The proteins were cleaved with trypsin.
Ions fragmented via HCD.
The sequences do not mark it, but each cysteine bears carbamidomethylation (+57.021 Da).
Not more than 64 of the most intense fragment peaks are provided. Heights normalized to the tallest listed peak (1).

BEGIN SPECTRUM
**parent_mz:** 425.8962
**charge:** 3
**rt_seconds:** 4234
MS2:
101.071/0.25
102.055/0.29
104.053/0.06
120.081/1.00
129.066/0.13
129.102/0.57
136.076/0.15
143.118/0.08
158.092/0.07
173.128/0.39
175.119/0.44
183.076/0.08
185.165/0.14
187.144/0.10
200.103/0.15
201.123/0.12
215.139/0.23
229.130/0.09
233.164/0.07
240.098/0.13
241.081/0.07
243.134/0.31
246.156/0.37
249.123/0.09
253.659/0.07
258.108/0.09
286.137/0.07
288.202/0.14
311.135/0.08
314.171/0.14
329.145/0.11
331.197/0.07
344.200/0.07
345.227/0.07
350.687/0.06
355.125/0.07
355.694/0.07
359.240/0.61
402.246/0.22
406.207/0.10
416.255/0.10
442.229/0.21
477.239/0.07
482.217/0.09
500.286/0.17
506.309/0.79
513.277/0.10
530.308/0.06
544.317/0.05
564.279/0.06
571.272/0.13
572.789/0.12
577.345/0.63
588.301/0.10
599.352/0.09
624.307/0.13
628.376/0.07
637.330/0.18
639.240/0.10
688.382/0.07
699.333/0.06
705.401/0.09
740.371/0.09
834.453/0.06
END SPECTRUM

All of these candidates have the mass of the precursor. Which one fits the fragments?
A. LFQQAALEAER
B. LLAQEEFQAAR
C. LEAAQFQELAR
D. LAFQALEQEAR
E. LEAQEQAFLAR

E

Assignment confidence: 0.99
Ion assignments: 101.071 = imm(Q); 102.055 = imm(E); 120.081 = imm(F); 158.092 = y_1-NH3; 175.119 = y_1; 200.103 = internal AQ; 215.139 = a_2; 229.130 = y_2-NH3; 240.098 = internal QE-H2O; 243.134 = b_2; 246.156 = y_2; 253.659 = y_4(2+); 258.108 = internal QE; 311.135 = internal EAQ-H2O; 314.171 = b_3; 329.145 = internal EAQ; 359.240 = y_3; 442.229 = b_4; 506.309 = y_4; 571.272 = b_5; 572.789 = y_10-H2O(2+); 577.345 = y_5; 688.382 = y_6-NH3; 699.333 = b_6; 705.401 = y_6; 834.453 = y_7